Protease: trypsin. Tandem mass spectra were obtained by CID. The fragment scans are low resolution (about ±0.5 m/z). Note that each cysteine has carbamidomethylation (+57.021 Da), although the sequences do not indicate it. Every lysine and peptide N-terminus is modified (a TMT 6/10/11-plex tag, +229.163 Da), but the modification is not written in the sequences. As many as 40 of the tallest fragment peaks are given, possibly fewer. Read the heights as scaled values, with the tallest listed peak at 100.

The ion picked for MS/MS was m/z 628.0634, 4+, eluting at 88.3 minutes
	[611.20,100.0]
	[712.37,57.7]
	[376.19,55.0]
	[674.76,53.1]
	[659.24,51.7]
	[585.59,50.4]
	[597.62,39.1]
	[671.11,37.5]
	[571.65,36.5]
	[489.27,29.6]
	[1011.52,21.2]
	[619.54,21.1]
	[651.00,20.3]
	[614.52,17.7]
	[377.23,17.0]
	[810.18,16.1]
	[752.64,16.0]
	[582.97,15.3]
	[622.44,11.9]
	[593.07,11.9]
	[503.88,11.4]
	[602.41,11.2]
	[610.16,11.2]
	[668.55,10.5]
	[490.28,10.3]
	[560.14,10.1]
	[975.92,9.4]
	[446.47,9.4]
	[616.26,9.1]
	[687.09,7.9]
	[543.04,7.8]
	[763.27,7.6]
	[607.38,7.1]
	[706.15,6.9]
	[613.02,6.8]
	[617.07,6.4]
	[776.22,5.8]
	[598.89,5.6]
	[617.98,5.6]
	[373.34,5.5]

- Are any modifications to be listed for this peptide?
  Nope.

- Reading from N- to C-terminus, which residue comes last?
  Lysine, written K.

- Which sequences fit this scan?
  VADTFQDYFGECSEAAIK
Match confidence: confident

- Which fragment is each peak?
  376.19  y1
377.23  y1+i
446.47  b6(2+)
489.27  y2
490.28  y2+i
597.62  y9(2+)
616.26  b4
659.24  b9(2+)
671.11  y10(2+)
752.64  y11(2+)
763.27  b5
810.18  y12(2+)
975.92  b15(2+)

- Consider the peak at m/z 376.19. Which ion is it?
  m/z 376.19 is identified as y1, representing the last residue (K), charge 1+.

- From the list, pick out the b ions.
  b4, b5, b6, b9 and b15.

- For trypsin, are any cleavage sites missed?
  The peptide contains none.